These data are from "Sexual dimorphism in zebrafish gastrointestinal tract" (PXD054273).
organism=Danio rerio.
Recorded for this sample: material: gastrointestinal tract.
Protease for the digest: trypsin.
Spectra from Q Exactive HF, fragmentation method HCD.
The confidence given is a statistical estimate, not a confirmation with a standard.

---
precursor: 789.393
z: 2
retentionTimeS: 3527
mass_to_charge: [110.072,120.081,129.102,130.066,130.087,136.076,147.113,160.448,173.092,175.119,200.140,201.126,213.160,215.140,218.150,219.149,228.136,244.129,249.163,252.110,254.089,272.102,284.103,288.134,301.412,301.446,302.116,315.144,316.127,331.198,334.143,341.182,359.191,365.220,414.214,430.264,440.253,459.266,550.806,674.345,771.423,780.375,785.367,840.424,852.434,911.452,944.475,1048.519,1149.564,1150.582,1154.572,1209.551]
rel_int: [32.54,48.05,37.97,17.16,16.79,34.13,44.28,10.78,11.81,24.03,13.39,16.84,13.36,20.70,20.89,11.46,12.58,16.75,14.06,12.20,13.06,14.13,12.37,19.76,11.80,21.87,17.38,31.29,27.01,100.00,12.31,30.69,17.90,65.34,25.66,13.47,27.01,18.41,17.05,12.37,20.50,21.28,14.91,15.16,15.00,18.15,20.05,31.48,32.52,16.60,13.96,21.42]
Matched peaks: {"147.113": "y_1 +K", "218.150": "y_2 +A", "365.220": "y_3 +F", "840.424": "y_7", "911.452": "y_8 +A", "1048.519": "y_9 +H", "1149.564": "y_10 +T", "316.127": "b_2 +EW", "129.102": "y_1-H2O", "130.087": "y_1-NH3", "200.140": "y_2-H2O", "201.126": "y_2-NH3", "288.134": "a_2", "780.375": "prec-H2O 2+", "110.072": "H immonium", "120.081": "F immonium"}
Sequence: EWITHASGIW(diox)FAK [85%]
Mods: dioxidation on W10 | Molecular formula: C75H104N18O20 | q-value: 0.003 | Protein: Carboxypeptidase A1 (cpa1, Q4VBJ2) | Location: 181-193 | Neutral mass: 1576.771 Da | Residues whose order the peaks leave open: E1-W2, S7-W10